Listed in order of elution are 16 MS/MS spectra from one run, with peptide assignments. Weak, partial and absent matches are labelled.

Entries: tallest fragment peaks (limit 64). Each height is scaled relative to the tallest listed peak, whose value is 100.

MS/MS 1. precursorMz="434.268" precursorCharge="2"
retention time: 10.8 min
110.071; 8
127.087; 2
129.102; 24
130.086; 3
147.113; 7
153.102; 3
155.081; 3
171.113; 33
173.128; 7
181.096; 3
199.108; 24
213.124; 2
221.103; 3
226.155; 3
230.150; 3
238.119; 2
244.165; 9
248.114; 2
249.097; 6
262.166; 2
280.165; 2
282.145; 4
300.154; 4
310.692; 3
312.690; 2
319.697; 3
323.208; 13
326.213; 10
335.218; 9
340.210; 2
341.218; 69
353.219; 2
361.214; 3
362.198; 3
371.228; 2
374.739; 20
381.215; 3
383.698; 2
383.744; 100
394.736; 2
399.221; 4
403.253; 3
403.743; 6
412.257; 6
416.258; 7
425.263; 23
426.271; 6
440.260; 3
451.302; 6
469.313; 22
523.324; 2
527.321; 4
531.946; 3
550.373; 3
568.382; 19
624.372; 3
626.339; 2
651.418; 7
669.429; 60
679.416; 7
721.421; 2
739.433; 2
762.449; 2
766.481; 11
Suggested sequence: not identified

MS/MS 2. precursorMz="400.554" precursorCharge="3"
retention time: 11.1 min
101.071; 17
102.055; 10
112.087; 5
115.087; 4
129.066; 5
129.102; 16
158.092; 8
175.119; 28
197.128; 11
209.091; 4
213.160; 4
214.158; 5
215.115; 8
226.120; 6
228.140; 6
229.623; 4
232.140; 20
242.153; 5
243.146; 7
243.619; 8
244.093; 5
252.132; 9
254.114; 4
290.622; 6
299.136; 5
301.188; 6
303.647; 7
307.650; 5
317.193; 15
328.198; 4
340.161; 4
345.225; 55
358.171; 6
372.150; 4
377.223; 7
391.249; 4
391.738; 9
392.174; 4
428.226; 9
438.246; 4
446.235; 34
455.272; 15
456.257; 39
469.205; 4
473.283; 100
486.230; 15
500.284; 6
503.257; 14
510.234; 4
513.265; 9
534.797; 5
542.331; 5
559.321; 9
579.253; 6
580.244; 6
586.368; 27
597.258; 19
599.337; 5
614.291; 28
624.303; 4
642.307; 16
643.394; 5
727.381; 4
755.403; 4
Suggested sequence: NKDQQIQLGR
ID confidence: 99%
PTMs: none; Species: Akkermansia muciniphila
Annotation:
y4: 473.283
y3: 345.225
y4-NH3: 456.257
b5: 614.291
y1: 175.119
y5: 586.368
y2: 232.140
b5-NH3: 597.258
imm(Q): 101.071
y4-H2O: 455.272
b4: 486.230
b7²⁺: 428.226
b9²⁺: 513.265
y1-NH3: 158.092
y2-NH3: 215.115
b4²⁺: 243.619
b2: 243.146
b3: 358.171
b2-NH3: 226.120
b5²⁺: 307.650
int(DQ): 244.093
y9-NH3²⁺: 534.797
b5-NH3²⁺: 299.136
imm(R-NH3): 112.087
int(DQQ): 372.150
b4-NH3: 469.205
b6: 727.381
y3-NH3: 328.198
b3-H2O: 340.161
Apparently also in the isolation window: KATPDELEAAR, charge 3, m/z 400.88; its peaks: b3 301.188, y3 317.193, y4 446.235, y5 559.321, b6 642.307

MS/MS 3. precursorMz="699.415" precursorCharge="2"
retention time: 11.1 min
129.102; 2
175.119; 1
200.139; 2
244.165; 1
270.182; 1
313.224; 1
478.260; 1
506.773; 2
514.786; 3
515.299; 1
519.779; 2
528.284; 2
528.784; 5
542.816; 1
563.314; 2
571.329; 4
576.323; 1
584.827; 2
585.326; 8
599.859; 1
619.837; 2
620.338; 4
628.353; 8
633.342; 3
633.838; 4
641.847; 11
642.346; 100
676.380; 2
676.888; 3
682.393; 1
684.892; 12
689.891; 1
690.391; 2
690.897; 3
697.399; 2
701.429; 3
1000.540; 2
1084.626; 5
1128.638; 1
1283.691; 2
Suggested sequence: LRKPSDSVIVQR
ID confidence: 90%
PTMs: none; Species: Akkermansia muciniphila
Annotation:
p-NH3²⁺: 690.897
y6: 701.429
b6: 697.399
y9: 1000.540
y10: 1128.638
y1: 175.119

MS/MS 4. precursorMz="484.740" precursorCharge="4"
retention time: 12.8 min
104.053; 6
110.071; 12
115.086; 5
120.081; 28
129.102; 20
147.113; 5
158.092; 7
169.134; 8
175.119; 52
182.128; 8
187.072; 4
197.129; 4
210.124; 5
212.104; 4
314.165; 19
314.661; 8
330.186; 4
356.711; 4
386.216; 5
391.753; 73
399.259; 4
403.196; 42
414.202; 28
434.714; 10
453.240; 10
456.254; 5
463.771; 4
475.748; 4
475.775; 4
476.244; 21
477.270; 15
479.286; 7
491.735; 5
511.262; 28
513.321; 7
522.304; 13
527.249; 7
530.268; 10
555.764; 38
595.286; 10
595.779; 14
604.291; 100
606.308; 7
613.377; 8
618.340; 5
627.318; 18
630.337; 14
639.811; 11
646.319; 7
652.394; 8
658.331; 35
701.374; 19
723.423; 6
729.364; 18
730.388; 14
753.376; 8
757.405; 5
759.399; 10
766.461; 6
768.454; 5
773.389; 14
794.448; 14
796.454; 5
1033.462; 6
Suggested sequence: RAGEPFAPGANPMHGRDR
ID confidence: 99%
PTMs: none; Species: Akkermansia muciniphila
Annotation:
y11²⁺: 604.291
y1: 175.119
y11³⁺: 403.196
y10²⁺: 555.764
b6: 658.331
imm(F): 120.081
b5: 511.262
a7: 701.374
b7: 729.364
a6: 630.337
y11-NH3²⁺: 595.779
imm(H): 110.071
y12²⁺: 639.811
y11-H2O²⁺: 595.286
y7²⁺: 434.714
y9²⁺: 527.249
y1-NH3: 158.092
imm(M): 104.053
y8²⁺: 491.735
int(GE): 187.072
int(NP): 212.104

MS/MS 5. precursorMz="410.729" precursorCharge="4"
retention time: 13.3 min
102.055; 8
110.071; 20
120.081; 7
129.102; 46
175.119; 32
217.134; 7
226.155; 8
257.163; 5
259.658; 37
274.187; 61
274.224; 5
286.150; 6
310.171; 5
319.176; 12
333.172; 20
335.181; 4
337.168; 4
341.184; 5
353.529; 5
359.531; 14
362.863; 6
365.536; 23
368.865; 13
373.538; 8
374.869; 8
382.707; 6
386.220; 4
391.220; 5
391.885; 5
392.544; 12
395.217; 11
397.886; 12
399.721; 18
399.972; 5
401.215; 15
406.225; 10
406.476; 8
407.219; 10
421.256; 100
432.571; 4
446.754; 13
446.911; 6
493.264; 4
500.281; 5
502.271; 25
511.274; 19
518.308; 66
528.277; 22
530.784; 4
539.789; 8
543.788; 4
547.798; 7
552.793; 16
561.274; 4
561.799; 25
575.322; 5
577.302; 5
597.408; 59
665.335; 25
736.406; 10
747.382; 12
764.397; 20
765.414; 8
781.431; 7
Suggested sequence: ERLEHVKETPFVR
ID confidence: 99%
PTMs: none; Species: Akkermansia muciniphila
Annotation:
y3: 421.256
y4: 518.308
y2: 274.187
y4²⁺: 259.658
y1: 175.119
b9²⁺: 561.799
b8-H2O²⁺: 502.271
b5: 665.335
b4: 528.277
b5²⁺: 333.172
imm(H): 110.071
b8²⁺: 511.274
b9-H2O²⁺: 552.793
b7²⁺: 446.754
b6-NH3: 747.382
b10³⁺: 407.219
p-H2O⁴⁺: 406.225
a1: 102.055
b9³⁺: 374.869
p-H2O⁴⁺+i: 406.476
imm(F): 120.081
b6²⁺: 382.707
b2: 286.150
b8³⁺: 341.184
a4: 500.281
y2-NH3: 257.163

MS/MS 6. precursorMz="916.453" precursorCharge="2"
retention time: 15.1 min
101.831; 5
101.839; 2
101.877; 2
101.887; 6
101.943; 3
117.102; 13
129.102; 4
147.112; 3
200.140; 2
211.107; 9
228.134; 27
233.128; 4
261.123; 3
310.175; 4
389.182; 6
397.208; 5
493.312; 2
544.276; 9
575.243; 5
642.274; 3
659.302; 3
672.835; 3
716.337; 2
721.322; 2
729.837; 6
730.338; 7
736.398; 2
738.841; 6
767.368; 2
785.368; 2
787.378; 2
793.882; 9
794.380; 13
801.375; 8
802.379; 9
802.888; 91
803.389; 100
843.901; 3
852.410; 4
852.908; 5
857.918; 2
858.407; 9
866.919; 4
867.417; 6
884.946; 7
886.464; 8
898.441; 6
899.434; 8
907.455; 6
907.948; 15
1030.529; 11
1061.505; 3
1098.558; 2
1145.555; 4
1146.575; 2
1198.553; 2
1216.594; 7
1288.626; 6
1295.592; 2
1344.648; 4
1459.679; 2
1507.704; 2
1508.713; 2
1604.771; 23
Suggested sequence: VQPYQADSRKDFSYK
ID confidence: 99%
PTMs: none; Species: Akkermansia muciniphila
Annotation:
y13²⁺+i: 803.389
y13²⁺: 802.888
b2: 228.134
y13: 1604.771
p-NH3²⁺: 907.948
y13-NH3²⁺: 794.380
y8: 1030.529
y4: 544.276
y14-NH3²⁺: 858.407
b2-NH3: 211.107
b7: 802.379
y13-H2O²⁺: 793.882
y10: 1216.594
p-H2O²⁺: 907.455
y14²⁺+i: 867.417
int(QPY): 389.182
b11: 1288.626
y3: 397.208
int(PYQAD): 575.243
int(PY-CO): 233.128
y2: 310.175
y1-H2O: 129.102
y14²⁺: 866.919
y11: 1344.648
y9: 1145.555
y5: 659.302
y1: 147.112
y5-NH3: 642.274
int(PY): 261.123
y11²⁺: 672.835
y12+i: 1508.713
y12: 1507.704
a2: 200.140
y14-H2O²⁺: 857.918

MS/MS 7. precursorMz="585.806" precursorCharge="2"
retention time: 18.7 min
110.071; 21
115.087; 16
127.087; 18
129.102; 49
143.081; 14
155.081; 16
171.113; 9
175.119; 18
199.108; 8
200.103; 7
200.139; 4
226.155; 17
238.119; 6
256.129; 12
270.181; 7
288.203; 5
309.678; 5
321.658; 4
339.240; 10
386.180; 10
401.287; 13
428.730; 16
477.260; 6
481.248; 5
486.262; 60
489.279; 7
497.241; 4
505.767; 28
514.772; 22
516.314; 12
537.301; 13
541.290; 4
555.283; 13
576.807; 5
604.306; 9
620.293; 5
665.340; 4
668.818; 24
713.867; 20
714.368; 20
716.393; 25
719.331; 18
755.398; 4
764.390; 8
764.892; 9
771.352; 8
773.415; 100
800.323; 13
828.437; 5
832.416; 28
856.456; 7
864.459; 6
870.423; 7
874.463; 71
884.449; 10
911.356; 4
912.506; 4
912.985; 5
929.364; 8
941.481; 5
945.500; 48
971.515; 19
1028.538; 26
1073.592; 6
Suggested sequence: AAGPTGEADIIR
ID confidence: 90%
PTMs: none; Species: Akkermansia muciniphila
Annotation:
y7: 773.415
y8: 874.463
y9²⁺: 486.262
y10-H2O²⁺: 505.767
y10: 1028.538
y6: 716.393
y10²⁺: 514.772
y9: 971.515
y1: 175.119
int(GP-CO): 127.087
int(GP): 155.081
a2: 115.087
y8-H2O²⁺: 428.730
b2: 143.081
y3: 401.287
y4: 516.314
int(GPT): 256.129
int(PT-CO): 171.113
int(PT): 199.108
b3: 200.103
y8-H2O: 856.456
y9-H2O²⁺: 477.260
int(GPT-H2O): 238.119
y2: 288.203
p-H2O²⁺: 576.807
y11-H2O²⁺: 541.290
y7-H2O: 755.398

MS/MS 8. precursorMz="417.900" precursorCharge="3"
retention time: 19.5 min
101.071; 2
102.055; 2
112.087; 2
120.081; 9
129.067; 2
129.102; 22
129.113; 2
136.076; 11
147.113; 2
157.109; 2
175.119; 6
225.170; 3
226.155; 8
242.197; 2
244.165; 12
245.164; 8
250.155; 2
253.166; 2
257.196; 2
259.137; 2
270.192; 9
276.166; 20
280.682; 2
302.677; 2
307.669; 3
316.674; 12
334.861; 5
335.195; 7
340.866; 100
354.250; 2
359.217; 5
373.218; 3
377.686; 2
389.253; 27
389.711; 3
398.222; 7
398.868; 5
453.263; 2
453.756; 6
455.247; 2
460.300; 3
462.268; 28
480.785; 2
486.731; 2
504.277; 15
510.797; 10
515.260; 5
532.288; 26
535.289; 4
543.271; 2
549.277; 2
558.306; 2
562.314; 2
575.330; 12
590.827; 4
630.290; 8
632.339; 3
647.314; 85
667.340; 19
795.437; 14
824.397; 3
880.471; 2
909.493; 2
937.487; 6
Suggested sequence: AGYGRNYLIPK
ID confidence: 90%
PTMs: none; Species: Akkermansia muciniphila
Annotation:
y1-H2O: 129.102
y2: 244.165
imm(Y): 136.076
y2-H2O: 226.155
y10²⁺: 590.827
y1: 147.113
imm(R-NH3): 112.087
imm(R): 129.113
b2: 129.067
y9²⁺: 562.314
a2: 101.071
y8²⁺: 480.785
Apparently also in the isolation window: RLFDDPKKYDLTR, charge 4, m/z 417.48; its peaks: y1 175.119, b2 270.192, y2 276.166, y3 389.253, y4 504.277, b4 532.288, b5 647.314, y5 667.340, y6 795.437

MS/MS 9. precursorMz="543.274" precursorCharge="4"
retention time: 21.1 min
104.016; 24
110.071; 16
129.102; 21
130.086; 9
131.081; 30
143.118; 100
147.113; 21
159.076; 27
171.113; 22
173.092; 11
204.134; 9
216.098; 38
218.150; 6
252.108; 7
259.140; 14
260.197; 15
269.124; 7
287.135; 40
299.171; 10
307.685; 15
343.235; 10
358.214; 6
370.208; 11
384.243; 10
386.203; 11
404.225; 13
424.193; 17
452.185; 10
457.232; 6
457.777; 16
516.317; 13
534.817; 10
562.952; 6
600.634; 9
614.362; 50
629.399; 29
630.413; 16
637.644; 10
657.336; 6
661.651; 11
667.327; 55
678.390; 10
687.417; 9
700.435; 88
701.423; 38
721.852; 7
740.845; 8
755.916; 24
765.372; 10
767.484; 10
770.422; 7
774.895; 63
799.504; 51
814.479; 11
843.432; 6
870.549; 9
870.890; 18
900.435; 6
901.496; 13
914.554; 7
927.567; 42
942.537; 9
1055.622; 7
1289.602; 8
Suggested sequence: GLAENHPAYERGNIQMELK
ID confidence: 90%
PTMs: none; Species: Akkermansia muciniphila
Annotation:
a2: 143.118
y13²⁺: 774.895
y17³⁺: 667.327
b2: 171.113
y1: 147.113
y1-H2O: 129.102
imm(H): 110.071
y2: 260.197
int(AENH): 452.185
y1-NH3: 130.086
y15³⁺: 600.634
y14²⁺: 843.432
Apparently also in the isolation window: SAGAVAINAIAK, charge 2, m/z 543.32; its peaks: b2 159.076, b3 216.098, y2 218.150, b4 287.135, b5 386.203, y5 516.317, y6 629.399, y7 700.435, y8 799.504, y10 927.567

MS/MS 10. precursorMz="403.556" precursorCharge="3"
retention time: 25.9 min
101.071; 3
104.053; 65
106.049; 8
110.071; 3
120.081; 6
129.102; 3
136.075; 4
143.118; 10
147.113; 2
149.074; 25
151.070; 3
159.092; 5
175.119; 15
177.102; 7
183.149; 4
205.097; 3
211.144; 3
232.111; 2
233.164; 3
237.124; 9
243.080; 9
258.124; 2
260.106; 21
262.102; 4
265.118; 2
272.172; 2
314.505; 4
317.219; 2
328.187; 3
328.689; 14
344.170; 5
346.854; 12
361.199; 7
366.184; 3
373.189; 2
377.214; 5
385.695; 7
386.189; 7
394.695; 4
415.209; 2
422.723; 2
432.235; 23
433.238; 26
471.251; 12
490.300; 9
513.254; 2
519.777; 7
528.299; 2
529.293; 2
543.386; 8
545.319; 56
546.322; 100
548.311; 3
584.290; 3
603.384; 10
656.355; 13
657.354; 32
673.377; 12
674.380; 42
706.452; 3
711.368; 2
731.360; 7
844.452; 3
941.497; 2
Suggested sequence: GLPPLFASHGGR
ID confidence: 90%
PTMs: none; Species: Akkermansia muciniphila
Annotation:
y1: 175.119
y9²⁺: 471.251
y10³⁺: 346.854
a2: 143.118
y10²⁺: 519.777
y7: 731.360
imm(F): 120.081
y9³⁺: 314.505
y6: 584.290
y4-NH3²⁺: 205.097
imm(H): 110.071
y8: 844.452
y7²⁺: 366.184
y8²⁺: 422.723
y5: 513.254
y9: 941.497

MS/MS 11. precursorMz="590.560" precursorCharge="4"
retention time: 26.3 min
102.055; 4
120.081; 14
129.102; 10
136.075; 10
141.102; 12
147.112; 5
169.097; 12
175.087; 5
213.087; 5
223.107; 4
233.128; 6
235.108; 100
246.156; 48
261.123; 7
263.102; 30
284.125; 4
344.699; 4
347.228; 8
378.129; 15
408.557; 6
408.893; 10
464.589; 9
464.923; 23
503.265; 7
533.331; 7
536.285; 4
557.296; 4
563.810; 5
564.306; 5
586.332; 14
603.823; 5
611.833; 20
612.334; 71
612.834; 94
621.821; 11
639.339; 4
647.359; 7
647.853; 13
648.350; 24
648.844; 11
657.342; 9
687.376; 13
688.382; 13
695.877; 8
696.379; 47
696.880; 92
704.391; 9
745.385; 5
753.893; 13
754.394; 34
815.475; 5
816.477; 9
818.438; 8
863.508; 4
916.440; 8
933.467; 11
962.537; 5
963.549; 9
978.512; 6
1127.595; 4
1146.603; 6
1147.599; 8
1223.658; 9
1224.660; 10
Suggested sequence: ELKHELLSYEAIDNGNSVTVK
ID confidence: 90%
PTMs: none; Species: Akkermansia muciniphila
Annotation:
y7-NH3: 687.376
y9: 933.467
b10²⁺: 621.821
y1-H2O: 129.102
imm(Y): 136.075
y7: 704.391
b11²⁺: 657.342
y8: 818.438
y9-NH3: 916.440
y3: 347.228
y5: 533.331
y6: 647.359
y1: 147.112
b9²⁺: 557.296
b7: 863.508
a1: 102.055
Apparently also in the isolation window: DFDPAPYFKTPKDAR, charge 3, m/z 589.96; its peaks: y2 246.156, b2 263.102, b3 378.129, y5 586.332, y7 815.475, y8 962.537

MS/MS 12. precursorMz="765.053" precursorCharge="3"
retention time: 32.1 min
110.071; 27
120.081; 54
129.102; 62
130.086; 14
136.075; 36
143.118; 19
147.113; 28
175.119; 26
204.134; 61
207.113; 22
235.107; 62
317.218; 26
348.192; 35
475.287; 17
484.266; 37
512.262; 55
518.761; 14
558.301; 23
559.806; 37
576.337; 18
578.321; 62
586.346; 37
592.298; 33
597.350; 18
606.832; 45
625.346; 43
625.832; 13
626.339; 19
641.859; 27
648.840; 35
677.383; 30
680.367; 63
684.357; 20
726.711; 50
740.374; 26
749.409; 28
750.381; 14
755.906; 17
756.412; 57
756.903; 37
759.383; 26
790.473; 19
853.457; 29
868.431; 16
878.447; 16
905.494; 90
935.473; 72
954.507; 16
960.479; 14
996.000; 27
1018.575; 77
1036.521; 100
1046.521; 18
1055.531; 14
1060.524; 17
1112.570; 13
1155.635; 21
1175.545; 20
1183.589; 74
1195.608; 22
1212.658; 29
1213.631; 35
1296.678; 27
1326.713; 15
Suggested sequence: DAVAAREWFEYGLARPGTQR
ID confidence: 90%
PTMs: none; Species: Akkermansia muciniphila
Annotation:
imm(F): 120.081
y19³⁺: 726.711
y10²⁺: 559.806
imm(Y): 136.075
b18²⁺: 996.000
y1: 175.119
p-NH3³⁺: 759.383
y5: 558.301
b10: 1175.545
b9: 1046.521
b15²⁺: 868.431
y16-NH3²⁺: 960.479
Apparently also in the isolation window: GLFGHIDITTGTLGK, charge 2, m/z 765.42; its peaks: y1 147.113, y2 204.134, y3 317.218, y5 475.287, b5 512.262, y6 576.337, b6 625.346, y7 677.383, b7 740.374, y8 790.473, b8 853.457, y9 905.494, b9 954.507, y10 1018.575, b11 1112.570, y11 1155.635, y12 1212.658, b13 1326.713

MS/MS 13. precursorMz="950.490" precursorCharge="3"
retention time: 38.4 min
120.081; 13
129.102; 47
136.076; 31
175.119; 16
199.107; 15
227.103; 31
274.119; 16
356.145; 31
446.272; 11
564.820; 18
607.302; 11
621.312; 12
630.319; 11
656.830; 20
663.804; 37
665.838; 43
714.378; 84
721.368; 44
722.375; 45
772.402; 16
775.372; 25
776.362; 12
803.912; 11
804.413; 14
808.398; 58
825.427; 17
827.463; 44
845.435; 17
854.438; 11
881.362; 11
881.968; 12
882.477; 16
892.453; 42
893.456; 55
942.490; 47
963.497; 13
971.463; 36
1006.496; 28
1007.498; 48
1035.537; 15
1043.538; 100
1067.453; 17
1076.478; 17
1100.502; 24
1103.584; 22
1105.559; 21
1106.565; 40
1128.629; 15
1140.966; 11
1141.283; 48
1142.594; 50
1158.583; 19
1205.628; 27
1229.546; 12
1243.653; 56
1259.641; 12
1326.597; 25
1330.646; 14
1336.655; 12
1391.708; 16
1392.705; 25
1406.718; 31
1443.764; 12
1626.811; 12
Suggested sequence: KLAEKGDMDAVTALYTVTDLPEAELR
ID confidence: 90%
PTMs: none; Species: Akkermansia muciniphila
Annotation:
y9: 1043.538
y6: 714.378
y11: 1243.653
y8: 942.490
b14²⁺: 722.375
y7: 827.463
b13²⁺: 665.838
y12: 1406.718
imm(Y): 136.076
int(PE): 227.103
b13-H2O²⁺: 656.830
b11: 1158.583
b16-H2O²⁺: 845.435
y1: 175.119
int(PE-CO): 199.107
b15²⁺+i: 804.413
b14: 1443.764
b12: 1259.641
b12-H2O²⁺: 621.312
b15²⁺: 803.912
b16²⁺: 854.438
b12²⁺: 630.319

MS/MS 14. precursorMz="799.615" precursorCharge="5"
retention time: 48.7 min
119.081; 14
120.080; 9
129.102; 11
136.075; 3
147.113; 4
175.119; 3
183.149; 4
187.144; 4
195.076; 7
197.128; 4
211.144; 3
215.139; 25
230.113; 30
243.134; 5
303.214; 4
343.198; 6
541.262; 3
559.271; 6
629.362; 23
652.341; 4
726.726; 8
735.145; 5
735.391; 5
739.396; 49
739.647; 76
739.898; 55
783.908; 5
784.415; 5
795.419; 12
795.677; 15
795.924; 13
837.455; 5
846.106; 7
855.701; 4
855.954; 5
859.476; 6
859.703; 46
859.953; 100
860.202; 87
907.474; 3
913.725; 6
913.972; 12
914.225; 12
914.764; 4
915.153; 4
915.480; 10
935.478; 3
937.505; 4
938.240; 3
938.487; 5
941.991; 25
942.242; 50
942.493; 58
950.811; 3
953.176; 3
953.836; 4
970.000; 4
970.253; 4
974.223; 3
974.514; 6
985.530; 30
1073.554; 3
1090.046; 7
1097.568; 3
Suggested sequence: TQLTDPRAVYEALGWDVRQIDGHDIRAIESAVEAAK
ID confidence: 90%
PTMs: none; Species: Akkermansia muciniphila
Annotation:
b2: 230.113
y12²⁺: 629.362
y1-H2O: 129.102
y20³⁺: 726.726
y23³⁺: 846.106
b3: 343.198
b5: 559.271
y15²⁺+i: 784.415
y15²⁺: 783.908
y1: 147.113
imm(Y): 136.075
b5-H2O: 541.262
y25³⁺: 907.474
b25³⁺: 950.811

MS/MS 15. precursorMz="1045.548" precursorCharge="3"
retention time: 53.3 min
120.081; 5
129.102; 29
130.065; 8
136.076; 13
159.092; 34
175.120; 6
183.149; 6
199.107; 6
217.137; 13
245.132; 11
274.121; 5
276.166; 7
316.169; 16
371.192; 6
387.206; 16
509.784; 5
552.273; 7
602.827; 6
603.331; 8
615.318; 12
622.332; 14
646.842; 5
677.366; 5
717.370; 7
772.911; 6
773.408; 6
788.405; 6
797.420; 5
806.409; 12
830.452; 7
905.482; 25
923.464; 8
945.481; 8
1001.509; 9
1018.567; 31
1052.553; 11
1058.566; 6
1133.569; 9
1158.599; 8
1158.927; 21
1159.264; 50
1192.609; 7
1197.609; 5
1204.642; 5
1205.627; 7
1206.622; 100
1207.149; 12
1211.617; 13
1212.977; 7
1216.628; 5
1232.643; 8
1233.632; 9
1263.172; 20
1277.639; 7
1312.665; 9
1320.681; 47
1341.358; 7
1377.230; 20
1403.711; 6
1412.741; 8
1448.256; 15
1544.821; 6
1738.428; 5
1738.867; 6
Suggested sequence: IKPPYFPAAIGLYGCPTIVNNVESLCQVK
ID confidence: 60%
Annotation:
y1-H2O: 129.102
y8: 905.482
imm(Y): 136.076
y7: 806.409
y10: 1133.569
y9-H2O: 1001.509
y11: 1232.643
y7-H2O: 788.405
b20²⁺: 1058.566
y6: 677.366
imm(F): 120.081

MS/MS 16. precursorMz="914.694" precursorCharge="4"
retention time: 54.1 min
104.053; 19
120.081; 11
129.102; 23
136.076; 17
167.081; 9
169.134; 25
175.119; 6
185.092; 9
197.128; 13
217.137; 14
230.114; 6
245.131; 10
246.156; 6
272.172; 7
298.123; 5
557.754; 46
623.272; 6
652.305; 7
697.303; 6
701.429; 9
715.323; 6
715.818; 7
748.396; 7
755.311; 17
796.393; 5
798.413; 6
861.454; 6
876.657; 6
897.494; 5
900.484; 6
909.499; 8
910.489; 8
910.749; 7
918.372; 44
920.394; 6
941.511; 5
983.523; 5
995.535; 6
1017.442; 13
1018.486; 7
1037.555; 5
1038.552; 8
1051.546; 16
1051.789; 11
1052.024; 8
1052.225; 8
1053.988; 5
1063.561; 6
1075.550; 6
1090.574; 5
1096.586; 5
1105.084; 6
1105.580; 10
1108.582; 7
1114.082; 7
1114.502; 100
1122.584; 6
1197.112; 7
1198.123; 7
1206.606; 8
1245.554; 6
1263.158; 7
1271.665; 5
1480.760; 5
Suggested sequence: LMYSAMVKLAEELKNISFGTPSMPVYCNYEAR
ID confidence: 90%
PTMs: none; Species: Akkermansia muciniphila
Annotation:
y9: 1114.502
y9²⁺: 557.754
y7: 918.372
int(PV-CO): 169.134
imm(M): 104.053
imm(Y): 136.076
y6: 755.311
a2: 217.137
int(PV): 197.128
y8: 1017.442
imm(F): 120.081
b20-NH3²⁺: 1105.580
b2: 245.131
int(PS-H2O): 167.081
int(PS): 185.092
b10: 1108.582
b22-H2O²⁺: 1197.112
b20²⁺: 1114.082
y5: 652.305
b6: 697.303
y12²⁺: 715.323
b20-H2O²⁺: 1105.084
y10²⁺: 623.272
b19²⁺: 1063.561
y2: 246.156
y10: 1245.554
b15²⁺: 861.454
y1: 175.119
b10-H2O: 1090.574
b9: 1037.555
b23²⁺: 1271.665

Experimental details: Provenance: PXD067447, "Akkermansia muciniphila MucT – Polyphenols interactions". Organism(s): Akkermansia muciniphila ATCC BAA-835. Sample details: strain: MucT (ATCC BAA-835); material: cells; medium: basal medium; treatment: vehicle control; time: 21 h. The proteins had been digested by trypsin. Mass spectrometer Orbitrap Exploris 480, fragmentation HCD.